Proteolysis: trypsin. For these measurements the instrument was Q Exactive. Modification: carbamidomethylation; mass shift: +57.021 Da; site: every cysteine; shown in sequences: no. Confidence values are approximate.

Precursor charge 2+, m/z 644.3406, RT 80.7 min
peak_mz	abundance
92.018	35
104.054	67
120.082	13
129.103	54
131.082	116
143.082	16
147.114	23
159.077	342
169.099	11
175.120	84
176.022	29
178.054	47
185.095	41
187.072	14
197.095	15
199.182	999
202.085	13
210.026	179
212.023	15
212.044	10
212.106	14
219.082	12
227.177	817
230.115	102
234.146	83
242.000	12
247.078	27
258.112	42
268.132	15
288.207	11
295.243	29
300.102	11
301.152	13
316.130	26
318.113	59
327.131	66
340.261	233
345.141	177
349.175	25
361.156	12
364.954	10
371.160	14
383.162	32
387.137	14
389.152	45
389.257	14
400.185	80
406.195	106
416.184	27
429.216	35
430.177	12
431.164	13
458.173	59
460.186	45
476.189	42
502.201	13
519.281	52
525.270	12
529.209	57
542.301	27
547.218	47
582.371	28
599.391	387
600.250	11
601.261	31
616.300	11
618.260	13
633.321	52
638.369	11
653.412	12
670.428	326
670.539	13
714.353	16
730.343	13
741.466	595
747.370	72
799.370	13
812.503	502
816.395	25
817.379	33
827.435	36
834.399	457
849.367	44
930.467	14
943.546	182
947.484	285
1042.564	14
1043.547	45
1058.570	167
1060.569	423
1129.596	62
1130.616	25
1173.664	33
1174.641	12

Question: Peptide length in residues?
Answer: Residues: 13.

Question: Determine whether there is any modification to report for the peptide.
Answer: No, none to report.

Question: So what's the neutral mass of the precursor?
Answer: Taking the proton mass 1.00728 off the m/z and then multiplying by 2 gives 1286.667 Da.

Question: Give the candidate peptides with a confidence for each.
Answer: SAADMAAAPLTIR (almost certain)

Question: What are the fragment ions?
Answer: 175.120 is y1; 288.207 is y2; 389.257 is y3; 599.391 is y5; 670.428 is y6; 741.466 is y7; 812.503 is y8; 943.546 is y9; 1058.570 is y10; 159.077 is b2; 230.115 is b3; 345.141 is b4; 476.189 is b5; 547.218 is b6; 618.260 is b7; 212.106 is b3-18; 327.131 is b4-18; 458.173 is b5-18; 529.209 is b6-18; 600.250 is b7-18; 131.082 is a2; 143.082 is internal AA; 169.099 is internal AP; 187.072 is internal AD; 219.082 is internal DM-28; 247.078 is internal DM; 258.112 is internal AAD; 318.113 is internal ADM; 389.152 is internal AADM; 104.054 is M immonium
Probably mixed in: IILISNNLGDSK (2+), giving 147.114 is y1; 227.177 is b2; 234.146 is y2; 340.261 is b3; 349.175 is y3; 406.195 is y4; 519.281 is y5; 633.321 is y6; 747.370 is y7; 834.399 is y8; 947.484 is y9; 1060.569 is y10